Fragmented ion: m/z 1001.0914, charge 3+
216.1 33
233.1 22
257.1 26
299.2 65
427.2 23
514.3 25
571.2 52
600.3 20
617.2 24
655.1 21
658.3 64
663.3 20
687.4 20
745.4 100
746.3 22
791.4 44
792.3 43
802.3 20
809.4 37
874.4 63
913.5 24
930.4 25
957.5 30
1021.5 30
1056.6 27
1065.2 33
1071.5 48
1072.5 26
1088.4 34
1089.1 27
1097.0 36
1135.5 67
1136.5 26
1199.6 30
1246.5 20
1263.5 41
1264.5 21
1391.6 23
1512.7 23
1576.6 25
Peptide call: QSSYSQQPYNNQGQQQNM(+15.99)ESSGSQGGR(+10.01)
Confidence in the match: 99%
Next best: none
Elemental formula: C111[13C]6H179N37[15N]4O50S
Calculated mass: 3000.2528 Da
Bonds covered: 14 of 26
Protein's organism: Homo sapiens
Order taken from the database: Q1-S2, S3-Q7, P8-Q12, G13-Q14, G25-R27
Fragment assignments:
216.1 33 b2
233.1 22 ?
257.1 26 ?
299.2 65 y3
427.2 23 y4
514.3 25 y5
571.2 52 y6
600.3 20 ?
617.2 24 ?
655.1 21 ?
658.3 64 y7
663.3 20 b6-H2O
687.4 20 y13-H2O^2
745.4 100 y8
746.3 22 y8 iso1
791.4 44 b7-H2O
792.3 43 ?
802.3 20 ?
809.4 37 b7
874.4 63 y9
913.5 24 ?
930.4 25 ?
957.5 30 ?
1021.5 30 y10
1056.6 27 ?
1065.2 33 ?
1071.5 48 ?
1072.5 26 ?
1088.4 34 ?
1089.1 27 ?
1097.0 36 y20^2
1135.5 67 y11
1136.5 26 y11 iso1
1199.6 30 ?
1246.5 20 y12-NH3
1263.5 41 y12
1264.5 21 y12 iso1
1391.6 23 y13
1512.7 23 ?
1576.6 25 y15

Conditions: Organism of origin: Homo sapiens. The mass spectrometer was Orbitrap Fusion. Fragment tolerance: 0.5 m/z.